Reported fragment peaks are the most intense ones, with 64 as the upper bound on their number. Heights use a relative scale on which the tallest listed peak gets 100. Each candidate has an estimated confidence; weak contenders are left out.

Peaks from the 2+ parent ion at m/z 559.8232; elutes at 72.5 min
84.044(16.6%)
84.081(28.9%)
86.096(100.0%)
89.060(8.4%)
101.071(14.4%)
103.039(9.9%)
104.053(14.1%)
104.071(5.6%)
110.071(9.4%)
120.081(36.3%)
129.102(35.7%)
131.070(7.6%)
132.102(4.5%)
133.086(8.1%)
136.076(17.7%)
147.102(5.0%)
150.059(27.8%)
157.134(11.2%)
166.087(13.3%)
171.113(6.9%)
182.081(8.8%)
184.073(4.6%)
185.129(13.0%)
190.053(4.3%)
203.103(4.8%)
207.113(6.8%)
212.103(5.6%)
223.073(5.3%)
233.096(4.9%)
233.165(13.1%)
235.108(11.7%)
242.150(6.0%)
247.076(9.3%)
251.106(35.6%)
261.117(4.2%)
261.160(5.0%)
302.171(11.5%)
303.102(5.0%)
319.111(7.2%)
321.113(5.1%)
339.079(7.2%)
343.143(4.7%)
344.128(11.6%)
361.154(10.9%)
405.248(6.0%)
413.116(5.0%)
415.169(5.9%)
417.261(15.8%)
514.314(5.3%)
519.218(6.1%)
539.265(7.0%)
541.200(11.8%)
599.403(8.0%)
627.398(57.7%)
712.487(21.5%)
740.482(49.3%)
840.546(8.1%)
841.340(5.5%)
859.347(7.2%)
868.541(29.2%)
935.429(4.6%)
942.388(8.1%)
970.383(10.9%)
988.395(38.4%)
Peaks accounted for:
- 150.059: y1 +M
- 251.106: y2 +T
- 417.261: b3 +RLF
- 514.314: b4 +P
- 627.398: b5 +L
- 740.482: b6 +I
- 868.541: b7 +Q
- 233.096: y2-H2O
- 361.154: y3-H2O
- 599.403: a5
- 712.487: a6
- 840.546: a7
- 233.165: internal LF-CO
- 242.150: internal IQ
- 261.160: internal LF
- 84.044: imm Q-NH3
- 86.096: imm L/I
- 101.071: imm Q
- 104.053: imm M
- 120.081: imm F
Peptide candidates:
1. RLFPLIQTM (0.99)
Modified residues: none | Molecular formula: C52H87N13O12S | Mass error: +0.1 ppm | Matched intensity: 53% | Bonds covered: 6 of 8 | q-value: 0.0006 | Protein's organism: Homo sapiens

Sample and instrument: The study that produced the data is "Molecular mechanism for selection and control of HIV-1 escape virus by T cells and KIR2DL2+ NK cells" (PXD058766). Species in the dataset: Homo sapiens and Human immunodeficiency virus 1. The study examines how HLA-C*12:02-restricted CD8+ T cells select an HIV-1 Pol escape mutant (PolV472A) and how KIR2DL2+ NK cells recognise cells infected with it. HLA class I immunopeptidomes were profiled from CD4.221-C*12:02 cells infected with wild-type NL4-3 or the PolV472A mutant virus, each sample split into odd and even HPLC fraction pools. HLA class I-peptide complexes immunoprecipitated with W6/32 from infected cells, acid-eluted, RP-HPLC pre-fractionated into odd/even pools; nanoLC C18 60 min gradient, Q Exactive HF-X DDA, HCD. Sample details: strain: CD4.221-C*12:02; material: B lymphoblastoid cells; treatment: HIV-1 NL4-3 PolV472A infection; genotype: virus Pol V472A mutant; time: 3 days post infection; extract: HLA class I peptides (W6/32 immunoprecipitation); fraction: even fraction pool. No protease was added before measurement.